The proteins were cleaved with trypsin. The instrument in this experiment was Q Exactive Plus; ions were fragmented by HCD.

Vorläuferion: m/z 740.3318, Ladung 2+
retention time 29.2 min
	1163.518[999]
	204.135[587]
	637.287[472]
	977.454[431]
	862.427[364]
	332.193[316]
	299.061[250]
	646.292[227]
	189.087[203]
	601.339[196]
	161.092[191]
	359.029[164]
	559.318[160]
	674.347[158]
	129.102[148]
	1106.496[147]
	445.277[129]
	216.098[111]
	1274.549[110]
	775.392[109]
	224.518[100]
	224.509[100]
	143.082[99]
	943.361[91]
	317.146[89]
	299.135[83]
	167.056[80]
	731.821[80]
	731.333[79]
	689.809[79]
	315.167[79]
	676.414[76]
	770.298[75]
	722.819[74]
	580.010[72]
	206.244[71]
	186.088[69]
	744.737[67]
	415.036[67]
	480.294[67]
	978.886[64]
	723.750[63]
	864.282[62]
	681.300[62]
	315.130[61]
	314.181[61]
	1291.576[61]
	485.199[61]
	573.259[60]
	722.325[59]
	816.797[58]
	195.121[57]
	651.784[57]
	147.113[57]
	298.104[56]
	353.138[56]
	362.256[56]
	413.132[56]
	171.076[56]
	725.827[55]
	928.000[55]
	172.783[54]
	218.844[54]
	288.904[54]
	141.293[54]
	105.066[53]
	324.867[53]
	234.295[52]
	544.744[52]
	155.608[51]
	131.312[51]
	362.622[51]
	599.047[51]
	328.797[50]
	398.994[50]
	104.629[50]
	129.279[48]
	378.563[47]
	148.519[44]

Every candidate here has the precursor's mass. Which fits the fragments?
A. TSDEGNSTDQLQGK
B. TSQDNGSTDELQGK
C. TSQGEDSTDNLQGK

Answer: C
Ion types: b and y; matched: 8 for A, 10 for B and 16 for C.

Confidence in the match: near certain, 99%
Peaks accounted for:
129.10  y1-H2O+
147.11  y1+
161.09  a2+
171.08  b2-H2O+
186.09  internal QG
189.09  b2+
204.14  y2+
216.10  internal SQ
299.14  b3-H2O+
314.18  y3-H2O+
315.13  internal QGE
315.17  y3-NH3+
317.15  b3+
332.19  y3+
445.28  y4+
485.20  b5-H2O+
544.74  y10-H2O++
559.32  y5+
573.26  y11-H2O++
637.29  y12-H2O++
646.29  y12++
674.35  y6+
681.30  y13-NH3++
689.81  y13++
731.33  parent-H2O++
731.82  parent-NH3++
775.39  y7+
862.43  y8+
977.45  y9+
1106.50  y10+
1163.52  y11+
1274.55  y12-NH3+
1291.58  y12+